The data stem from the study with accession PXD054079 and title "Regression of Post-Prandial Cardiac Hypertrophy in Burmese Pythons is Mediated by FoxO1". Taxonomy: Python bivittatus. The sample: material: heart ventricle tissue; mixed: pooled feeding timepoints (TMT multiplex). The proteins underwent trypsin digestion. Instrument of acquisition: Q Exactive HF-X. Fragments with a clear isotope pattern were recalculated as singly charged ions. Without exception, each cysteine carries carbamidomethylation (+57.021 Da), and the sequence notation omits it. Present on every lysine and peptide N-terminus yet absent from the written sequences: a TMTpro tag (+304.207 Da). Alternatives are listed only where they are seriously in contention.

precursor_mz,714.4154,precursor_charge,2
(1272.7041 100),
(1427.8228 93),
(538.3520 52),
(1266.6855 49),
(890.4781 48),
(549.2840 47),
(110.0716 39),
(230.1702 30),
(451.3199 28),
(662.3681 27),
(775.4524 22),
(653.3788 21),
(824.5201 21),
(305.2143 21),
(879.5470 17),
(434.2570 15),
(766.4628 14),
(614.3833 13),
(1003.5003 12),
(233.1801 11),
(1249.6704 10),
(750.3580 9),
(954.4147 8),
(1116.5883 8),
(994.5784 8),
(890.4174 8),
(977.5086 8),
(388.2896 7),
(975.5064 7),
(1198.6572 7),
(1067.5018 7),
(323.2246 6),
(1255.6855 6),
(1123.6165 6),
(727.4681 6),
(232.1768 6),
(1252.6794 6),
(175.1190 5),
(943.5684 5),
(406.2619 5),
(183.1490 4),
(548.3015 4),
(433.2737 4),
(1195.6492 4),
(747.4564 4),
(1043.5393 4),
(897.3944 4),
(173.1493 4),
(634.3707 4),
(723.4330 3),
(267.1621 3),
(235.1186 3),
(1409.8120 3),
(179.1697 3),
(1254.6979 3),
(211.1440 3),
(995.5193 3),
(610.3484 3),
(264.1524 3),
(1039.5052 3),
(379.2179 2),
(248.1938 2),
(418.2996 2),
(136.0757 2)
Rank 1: EDLLDSK - very high
Chemical formula: C50[13C]14H108N10[15N]4O21 | Explained intensity: 49% | Backbone bonds with an ion: 6 of 6 | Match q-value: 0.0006 | Species: Python bivittatus | Stretches of unproven order: none
Matched peaks:
  305.2143 whole tag
  406.2619 a1+
  434.2570 b1+
  451.3199 y1+
  538.3520 y2+
  549.2840 b2+
  634.3707 a3+
  653.3788 y3+
  662.3681 b3+
  747.4564 a4+
  766.4628 y4+
  775.4524 b4+
  879.5470 y5+
  890.4781 b5+
  977.5086 b6+
  994.5784 y6+
  1427.8228 p+